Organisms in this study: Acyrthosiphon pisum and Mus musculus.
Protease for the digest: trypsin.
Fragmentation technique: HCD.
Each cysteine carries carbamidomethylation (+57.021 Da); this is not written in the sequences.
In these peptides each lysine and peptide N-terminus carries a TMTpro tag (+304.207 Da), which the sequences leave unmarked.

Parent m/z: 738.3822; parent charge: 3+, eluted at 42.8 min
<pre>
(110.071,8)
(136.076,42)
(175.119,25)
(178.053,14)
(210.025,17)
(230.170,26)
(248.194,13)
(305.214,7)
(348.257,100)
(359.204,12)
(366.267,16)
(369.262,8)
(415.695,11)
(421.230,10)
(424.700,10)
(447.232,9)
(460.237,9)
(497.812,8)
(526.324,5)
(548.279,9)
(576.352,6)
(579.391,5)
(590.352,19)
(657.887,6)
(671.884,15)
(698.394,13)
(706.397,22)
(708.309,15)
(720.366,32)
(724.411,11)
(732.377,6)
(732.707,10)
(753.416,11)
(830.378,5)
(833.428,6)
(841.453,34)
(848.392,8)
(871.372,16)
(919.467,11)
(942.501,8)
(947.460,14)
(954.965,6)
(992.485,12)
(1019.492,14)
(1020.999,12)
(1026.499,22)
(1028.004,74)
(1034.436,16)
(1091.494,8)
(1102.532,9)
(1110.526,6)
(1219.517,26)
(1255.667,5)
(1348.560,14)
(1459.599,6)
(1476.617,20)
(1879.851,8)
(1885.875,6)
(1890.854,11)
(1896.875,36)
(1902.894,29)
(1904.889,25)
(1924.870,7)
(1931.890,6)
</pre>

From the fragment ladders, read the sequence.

Precursor m/z 738.3822 at 3+ works out to 2212.125 Da neutral mass.

The y ions, taken from the C-terminus, build up from water plus a proton (19.018):
y1 175.119: +156.101 = R
y ion 447.232: +272.113 = a gap that this step does not resolve
y ion 548.279: +101.047 = T
y ion 708.309: +160.030 = C(+57.02)
y ion 871.372: +163.063 = Y
y ion 1034.436: +163.064 = Y
y ion 1219.517: +185.081 = a mass that would fit A + N, or G + Q
y ion 1348.560: +129.043 = E
y ion 1476.617: +128.057 = Q
MH+ minus the last y ion: 736.52 = K(+304.21) with the terminal +304.21

Result: KQE<gap 185.081>YYCT<gap 272.113>R, incomplete where a mass is shown.

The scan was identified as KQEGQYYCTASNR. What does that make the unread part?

Gap 185.081 -> GQ (185.080)
Gap 272.113 -> ASN (272.112)
Whole peptide: calculated 2212.119 Da, measured 2212.125.

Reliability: almost certain
Assigned peaks: 136.076: Y immonium, 175.119: y1, 305.214: cleaved tag, 369.262: b1²⁺, 447.232: y4, 497.812: b3²⁺, 526.324: b4²⁺, 548.279: y5, 590.352: b5²⁺, 671.884: b6²⁺, 708.309: y6, 732.377: parent-H2O³⁺, 732.707: parent-NH3³⁺, 753.416: b7²⁺, 833.428: b8²⁺, 871.372: y7, 919.467: b10²⁺, 1034.436: y8, 1219.517: y10, 1348.560: y11, 1459.599: y12-NH3, 1476.617: y12